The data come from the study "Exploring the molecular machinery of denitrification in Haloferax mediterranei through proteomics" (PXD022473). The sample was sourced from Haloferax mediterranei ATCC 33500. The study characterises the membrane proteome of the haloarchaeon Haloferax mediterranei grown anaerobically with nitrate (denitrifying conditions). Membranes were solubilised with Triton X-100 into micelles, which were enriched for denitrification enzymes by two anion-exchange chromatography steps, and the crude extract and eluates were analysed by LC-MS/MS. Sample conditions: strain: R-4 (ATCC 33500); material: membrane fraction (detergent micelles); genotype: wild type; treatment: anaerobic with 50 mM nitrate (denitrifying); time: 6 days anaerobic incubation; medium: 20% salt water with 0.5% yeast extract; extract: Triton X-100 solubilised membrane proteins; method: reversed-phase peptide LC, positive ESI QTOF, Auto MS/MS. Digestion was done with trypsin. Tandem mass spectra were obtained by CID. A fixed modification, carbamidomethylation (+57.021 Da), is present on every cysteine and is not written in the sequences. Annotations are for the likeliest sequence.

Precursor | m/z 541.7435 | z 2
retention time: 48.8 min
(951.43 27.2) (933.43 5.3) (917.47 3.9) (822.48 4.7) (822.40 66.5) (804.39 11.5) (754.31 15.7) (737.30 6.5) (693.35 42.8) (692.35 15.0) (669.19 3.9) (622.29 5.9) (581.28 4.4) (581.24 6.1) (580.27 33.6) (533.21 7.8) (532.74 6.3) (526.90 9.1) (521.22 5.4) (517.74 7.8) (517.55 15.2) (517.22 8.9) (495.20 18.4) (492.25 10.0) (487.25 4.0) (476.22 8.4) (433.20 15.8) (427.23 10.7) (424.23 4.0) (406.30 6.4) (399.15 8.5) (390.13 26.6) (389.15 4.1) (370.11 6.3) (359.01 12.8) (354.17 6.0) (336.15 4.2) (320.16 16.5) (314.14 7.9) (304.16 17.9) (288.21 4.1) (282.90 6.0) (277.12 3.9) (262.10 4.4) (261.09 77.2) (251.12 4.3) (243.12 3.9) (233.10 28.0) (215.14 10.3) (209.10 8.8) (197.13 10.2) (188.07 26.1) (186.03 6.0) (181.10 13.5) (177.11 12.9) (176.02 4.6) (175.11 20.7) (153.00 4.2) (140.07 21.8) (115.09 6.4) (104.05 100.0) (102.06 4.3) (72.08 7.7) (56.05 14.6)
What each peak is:
y1 +R	175.11
y2 +E	304.16
y3 +E	433.20
y4 +F	580.27
y5 +L	693.35
y6 +E	822.40
y7 +E	951.43
y7 2+	476.22
b2 +ME	261.09
b3 +E	390.13
y6-H2O	804.39
y7-H2O	933.43
a2	233.10
precursor-H2O 2+	532.74
imm(M)	104.05
Possible identities: {"MEELFEER": "99%"}
Error: -2.4 ppm | Share of listed intensity explained: 54% | Cleavages seen: 7 of 7 | Organism: Haloferax mediterranei | Neutral mass: 1081.472 Da